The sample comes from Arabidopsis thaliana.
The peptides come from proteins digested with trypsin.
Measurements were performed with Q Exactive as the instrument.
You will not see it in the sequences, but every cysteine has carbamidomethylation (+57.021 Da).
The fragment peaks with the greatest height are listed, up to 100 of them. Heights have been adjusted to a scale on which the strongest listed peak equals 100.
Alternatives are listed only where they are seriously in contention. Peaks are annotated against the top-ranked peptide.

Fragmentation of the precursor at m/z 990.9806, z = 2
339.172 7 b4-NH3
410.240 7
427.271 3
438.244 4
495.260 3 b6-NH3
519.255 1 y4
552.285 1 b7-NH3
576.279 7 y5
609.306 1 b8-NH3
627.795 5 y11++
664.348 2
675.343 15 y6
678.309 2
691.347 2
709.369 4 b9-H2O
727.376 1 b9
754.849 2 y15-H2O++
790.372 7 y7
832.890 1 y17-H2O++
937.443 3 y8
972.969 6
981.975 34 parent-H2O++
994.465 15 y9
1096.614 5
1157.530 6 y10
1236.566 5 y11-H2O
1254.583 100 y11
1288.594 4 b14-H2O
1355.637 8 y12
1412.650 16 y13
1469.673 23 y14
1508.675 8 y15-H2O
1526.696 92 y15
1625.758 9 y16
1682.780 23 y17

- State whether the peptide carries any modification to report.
  None.

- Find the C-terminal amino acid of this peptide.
  That is arginine (R).

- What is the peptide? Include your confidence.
  - QGLGVGGGTPYGFDVGQSER (99%)

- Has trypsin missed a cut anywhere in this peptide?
  No, none.